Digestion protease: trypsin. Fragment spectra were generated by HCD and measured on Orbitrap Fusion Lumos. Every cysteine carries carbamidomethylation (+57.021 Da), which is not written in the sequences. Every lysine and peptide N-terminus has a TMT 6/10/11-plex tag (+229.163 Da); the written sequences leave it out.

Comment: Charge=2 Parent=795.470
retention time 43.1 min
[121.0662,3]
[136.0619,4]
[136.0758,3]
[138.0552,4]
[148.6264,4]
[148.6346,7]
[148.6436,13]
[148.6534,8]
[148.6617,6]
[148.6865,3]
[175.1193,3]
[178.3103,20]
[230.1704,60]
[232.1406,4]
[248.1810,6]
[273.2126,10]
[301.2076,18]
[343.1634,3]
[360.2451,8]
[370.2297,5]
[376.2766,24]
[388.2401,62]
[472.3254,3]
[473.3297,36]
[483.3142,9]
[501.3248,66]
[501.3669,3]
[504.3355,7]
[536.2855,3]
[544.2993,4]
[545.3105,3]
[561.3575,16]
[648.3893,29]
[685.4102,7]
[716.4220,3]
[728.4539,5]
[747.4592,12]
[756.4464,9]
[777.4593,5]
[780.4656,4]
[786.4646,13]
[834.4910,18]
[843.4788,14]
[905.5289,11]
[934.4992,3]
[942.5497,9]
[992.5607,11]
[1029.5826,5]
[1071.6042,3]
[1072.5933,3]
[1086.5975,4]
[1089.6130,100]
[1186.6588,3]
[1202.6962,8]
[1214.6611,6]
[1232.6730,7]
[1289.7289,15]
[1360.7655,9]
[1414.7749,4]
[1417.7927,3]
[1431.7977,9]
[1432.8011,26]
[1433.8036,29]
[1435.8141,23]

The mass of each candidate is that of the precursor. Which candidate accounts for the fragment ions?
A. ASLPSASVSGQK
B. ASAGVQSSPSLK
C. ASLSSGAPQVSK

Selected: A, ASLPSASVSGQK.

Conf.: 99%
Matched peaks: y9 at 1089.6130; b3 at 501.3248; b2 at 388.2401; whole tag at 230.1704; a3 at 473.3297; y4 at 648.3893; y1 at 376.2766; y6 at 834.4910; b1 at 301.2076; y3 at 561.3575; y11 at 1289.7289; b7 at 843.4788; parent-H2O 2+ at 786.4646; y5 at 747.4592; y8 at 992.5607; y7 at 905.5289; a1 at 273.2126; b6 at 756.4464; b8 at 942.5497; b3-H2O at 483.3142; a2 at 360.2451; y10 at 1202.6962; y2 at 504.3355; b5 at 685.4102; b11 at 1214.6611; b9 at 1029.5826; b2-H2O at 370.2297; a6 at 728.4539; b10 at 1086.5975; y9 2+ at 545.3105; y9-H2O at 1071.6042; int. PSAS at 343.1634; y9-NH3 at 1072.5933; a11 at 1186.6588